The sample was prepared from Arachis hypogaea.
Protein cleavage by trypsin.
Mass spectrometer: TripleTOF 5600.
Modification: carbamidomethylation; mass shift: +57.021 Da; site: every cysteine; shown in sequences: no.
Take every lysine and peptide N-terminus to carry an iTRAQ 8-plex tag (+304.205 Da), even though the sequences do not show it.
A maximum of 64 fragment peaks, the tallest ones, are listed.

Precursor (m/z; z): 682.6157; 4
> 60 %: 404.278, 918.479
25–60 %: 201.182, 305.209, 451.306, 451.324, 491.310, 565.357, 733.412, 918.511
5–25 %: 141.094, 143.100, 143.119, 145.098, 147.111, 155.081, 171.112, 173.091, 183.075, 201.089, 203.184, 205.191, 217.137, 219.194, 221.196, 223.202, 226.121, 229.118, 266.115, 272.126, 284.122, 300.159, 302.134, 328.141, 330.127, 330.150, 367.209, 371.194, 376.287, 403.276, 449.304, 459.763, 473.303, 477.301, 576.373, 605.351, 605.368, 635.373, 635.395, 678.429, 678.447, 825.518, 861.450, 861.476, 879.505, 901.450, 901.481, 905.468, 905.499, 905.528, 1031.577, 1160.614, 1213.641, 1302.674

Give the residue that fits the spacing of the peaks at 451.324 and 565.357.
For a gap of 114.033, the match is asparagine (N), with residue mass 114.043.

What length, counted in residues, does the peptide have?
20 residues in total.

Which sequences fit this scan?
VSNQQGLEAAVEATAEFLNK [0.99]

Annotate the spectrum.
int. GL-CO 143.119
int. AT-CO 145.098
int. AT-H2O 155.081
int. GL 171.112
int. AT 173.091
int. VE 229.118
int. EAT-H2O 284.122
int. EAT 302.134
tag ion 305.209
int. GLEA 371.194
a1 376.287
b1 404.278
y1 451.324
b2-H2O 473.303
b2 491.310
y2 565.357
b3 605.351
y3 678.447
b4 733.412
y4 825.518
b5 861.476
b6-NH3 901.481
y14++ 905.499
b6 918.479
b7 1031.577
b8 1160.614
b9-H2O 1213.641
b10 1302.674

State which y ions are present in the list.
y1, y2, y3, y4 and y14.

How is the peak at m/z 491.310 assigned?
At m/z 491.310 the ion is b2, which denotes the first 2 residues (VS), charge 1+.

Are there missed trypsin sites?
None present.